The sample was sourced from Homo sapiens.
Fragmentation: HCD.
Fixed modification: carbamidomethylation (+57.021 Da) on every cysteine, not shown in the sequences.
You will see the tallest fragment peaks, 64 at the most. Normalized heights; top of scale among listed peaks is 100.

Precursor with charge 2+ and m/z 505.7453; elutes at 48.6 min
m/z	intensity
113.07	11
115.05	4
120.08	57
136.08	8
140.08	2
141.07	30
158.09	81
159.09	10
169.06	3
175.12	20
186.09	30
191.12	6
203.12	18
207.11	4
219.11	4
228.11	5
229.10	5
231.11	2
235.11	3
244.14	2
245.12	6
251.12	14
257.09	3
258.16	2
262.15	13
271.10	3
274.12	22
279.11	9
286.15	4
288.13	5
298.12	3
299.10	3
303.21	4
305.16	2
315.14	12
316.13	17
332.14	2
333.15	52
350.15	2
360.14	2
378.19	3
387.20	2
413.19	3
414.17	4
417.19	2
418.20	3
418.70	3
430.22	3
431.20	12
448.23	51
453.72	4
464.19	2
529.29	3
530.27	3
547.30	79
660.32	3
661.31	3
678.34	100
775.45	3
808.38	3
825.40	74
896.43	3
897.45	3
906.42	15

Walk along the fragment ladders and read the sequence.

The precursor at m/z 505.7453 with charge 2+ has a neutral mass of 1009.476 Da.

y series read C-terminus first; origin at water plus a proton (19.018):
y1 175.12: +156.10 = R
y2 262.15: +87.03 = S
y3 448.23: +186.08 = W
y4 547.30: +99.07 = V
y5 678.34: +131.04 = M
y6 825.40: +147.06 = F
y7 896.43: +71.03 = A
The last y ion falls 114.05 short of MH+, which corresponds to N

From a start of one proton (1.007), the b ions read from the N-terminal end:
b2 186.09: +185.08 = perhaps A + N, or G + Q (order unknown)
b3 333.15: +147.06 = F
b4 464.19: +131.04 = M

The spectrum is assigned to NAFMVWSR, calculated mass 1009.480 Da.

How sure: secure, 99%
Assigned peaks:
175.12 → y(1)
262.15 → y(2)
448.23 → y(3)
547.30 → y(4)
678.34 → y(5)
825.40 → y(6)
896.43 → y(7)
186.09 → b(2)
333.15 → b(3)
464.19 → b(4)
244.14 → y(2)-H2O
245.12 → y(2)-NH3
430.22 → y(3)-H2O
431.20 → y(3)-NH3
529.29 → y(4)-H2O
530.27 → y(4)-NH3
660.32 → y(5)-H2O
661.31 → y(5)-NH3
808.38 → y(6)-NH3
169.06 → b(2)-NH3
315.14 → b(3)-H2O
316.13 → b(3)-NH3
158.09 → a(2)
305.16 → a(3)
191.12 → internal AF-CO
219.11 → internal AF
231.11 → internal MV
251.12 → internal FM-CO
258.16 → internal VW-CO
274.12 → internal WS
279.11 → internal FM
286.15 → internal VW
350.15 → internal AFM
417.19 → internal MVW
120.08 → imm F
159.09 → imm W